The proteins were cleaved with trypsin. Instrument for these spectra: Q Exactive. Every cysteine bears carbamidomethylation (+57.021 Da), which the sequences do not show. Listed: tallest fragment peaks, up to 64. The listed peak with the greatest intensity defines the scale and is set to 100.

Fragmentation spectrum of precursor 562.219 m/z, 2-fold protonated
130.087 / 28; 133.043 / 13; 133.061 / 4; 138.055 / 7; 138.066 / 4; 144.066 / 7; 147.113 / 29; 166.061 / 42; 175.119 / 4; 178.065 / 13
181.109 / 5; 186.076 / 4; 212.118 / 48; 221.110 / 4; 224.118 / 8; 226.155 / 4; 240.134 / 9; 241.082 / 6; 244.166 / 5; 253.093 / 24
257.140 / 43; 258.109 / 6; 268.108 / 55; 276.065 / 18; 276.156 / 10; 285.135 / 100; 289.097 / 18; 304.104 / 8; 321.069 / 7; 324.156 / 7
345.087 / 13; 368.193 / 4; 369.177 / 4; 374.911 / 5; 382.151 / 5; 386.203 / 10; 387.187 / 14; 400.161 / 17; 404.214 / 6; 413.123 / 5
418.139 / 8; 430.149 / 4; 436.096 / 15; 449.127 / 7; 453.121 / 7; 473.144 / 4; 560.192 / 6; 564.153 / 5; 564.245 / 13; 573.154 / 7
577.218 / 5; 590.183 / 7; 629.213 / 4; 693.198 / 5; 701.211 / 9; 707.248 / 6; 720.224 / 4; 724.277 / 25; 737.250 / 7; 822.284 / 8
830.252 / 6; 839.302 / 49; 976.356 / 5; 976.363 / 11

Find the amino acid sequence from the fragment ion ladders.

Precursor record: m/z 562.219 | charge 2+ | neutral mass 1122.423 Da.

Starting from water plus a proton (19.018), the y series reads from the C-terminus:
y1 147.113: +128.095 = K
y2 276.156: +129.043 = E
y3 404.214: +128.058 = Q
y4 564.245: +160.031 = C(+57.02)
y5 724.277: +160.032 = C(+57.02)
y6 839.302: +115.025 = D
y7 976.363: +137.061 = H
Step from the final y ion to the whole peptide (MH+): 147.07 = F

b ladder from the N-terminus, baseline proton = 1.007:
b2 285.135: +284.128 = a mass that would fit F + H
b3 400.161: +115.026 = D
b4 560.192: +160.031 = C(+57.02)
b5 720.224: +160.032 = C(+57.02)
Taking water and the last b ion from MH+ leaves 385.20 = a gap that this step does not resolve

The matching peptide is FHDCCQEK; 1122.422 Da is its calculated mass.

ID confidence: high, 99%
Matched peaks: 147.113 (y1 +K) | 276.156 (y2 +E) | 404.214 (y3 +Q) | 564.245 (y4 +C) | 724.277 (y5 +C) | 839.302 (y6 +D) | 976.363 (y7 +H) | 285.135 (b2 +FH) | 400.161 (b3 +D) | 560.192 (b4 +C) | 720.224 (b5 +C) | 130.087 (y1-NH3) | 386.203 (y3-H2O) | 387.187 (y3-NH3) | 707.248 (y5-NH3) | 822.284 (y6-NH3) | 382.151 (b3-H2O) | 257.140 (a2) | 253.093 (internal HD) | 258.109 (internal QE) | 276.065 (internal DC) | 289.097 (internal CQ) | 321.069 (internal CC) | 413.123 (internal HDC) | 418.139 (internal CQE) | 436.096 (internal DCC) | 449.127 (internal CCQ) | 564.153 (internal DCCQ) | 573.154 (internal HDCC) | 133.043 (Imm-C(cam))